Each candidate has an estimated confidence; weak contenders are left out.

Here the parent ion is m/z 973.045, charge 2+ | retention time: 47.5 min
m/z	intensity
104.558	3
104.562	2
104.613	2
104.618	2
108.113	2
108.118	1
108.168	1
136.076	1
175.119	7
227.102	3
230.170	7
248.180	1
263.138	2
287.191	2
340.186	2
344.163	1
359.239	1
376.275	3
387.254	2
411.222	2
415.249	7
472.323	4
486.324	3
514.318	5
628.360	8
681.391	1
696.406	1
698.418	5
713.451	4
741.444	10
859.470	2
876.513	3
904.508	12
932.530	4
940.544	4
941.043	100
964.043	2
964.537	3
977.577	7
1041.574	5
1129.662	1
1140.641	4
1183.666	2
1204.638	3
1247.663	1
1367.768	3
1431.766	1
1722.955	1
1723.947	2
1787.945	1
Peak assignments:
m/z 136.08: imm. Y
m/z 175.12: y1
m/z 230.17: intact tag
m/z 287.19: b1
m/z 340.19: int PEI
m/z 344.16: int PM[Oxidation]V
m/z 359.24: y3
m/z 387.25: a2
m/z 411.22: int PEIA
m/z 415.25: b2
m/z 472.32: y4
m/z 486.32: a3
m/z 514.32: b3
m/z 628.36: b4
m/z 681.39: y6-NH3
m/z 698.42: y6
m/z 713.45: a5
m/z 741.44: b5
m/z 876.51: a6
m/z 904.51: b6
m/z 941.04: parent-CH4SO^2
m/z 964.04: parent-H2O^2
m/z 964.54: parent-H2O^2 iso1
m/z 977.58: y9-CH4SO
m/z 1041.57: y9
m/z 1140.64: y10-CH4SO
m/z 1183.67: b9-CH4SO
m/z 1204.64: y10
m/z 1247.66: b9
m/z 1367.77: y12-CH4SO
m/z 1431.77: y12
Top hit: [TMT6plex]-GQVNIYPM[Oxidation]VPEIALR [99%]
Formula: C85[13C]4H146N21[15N]O24S
Theoretical neutral mass: 1944.0706 Da
Explained intensity: 86%
Organism: Oceanidesulfovibrio marinus
Precursor neutral mass: 1944.075 Da
Residues whose order the peaks leave open: P7-V9, P10-E11, A13-L14

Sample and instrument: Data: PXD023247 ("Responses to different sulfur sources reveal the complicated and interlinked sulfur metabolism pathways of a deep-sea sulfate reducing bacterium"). The sample analysed here came from Oceanidesulfovibrio marinus. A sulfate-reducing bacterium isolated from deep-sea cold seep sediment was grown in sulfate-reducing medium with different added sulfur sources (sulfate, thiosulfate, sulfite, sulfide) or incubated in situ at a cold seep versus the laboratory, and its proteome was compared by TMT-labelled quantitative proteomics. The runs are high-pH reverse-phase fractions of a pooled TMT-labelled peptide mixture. Sample conditions: run type: fraction series; strain: CS1; material: cells. Protein digestion was performed with trypsin. The instrument in this experiment was Q Exactive Plus; ions were fragmented by HCD.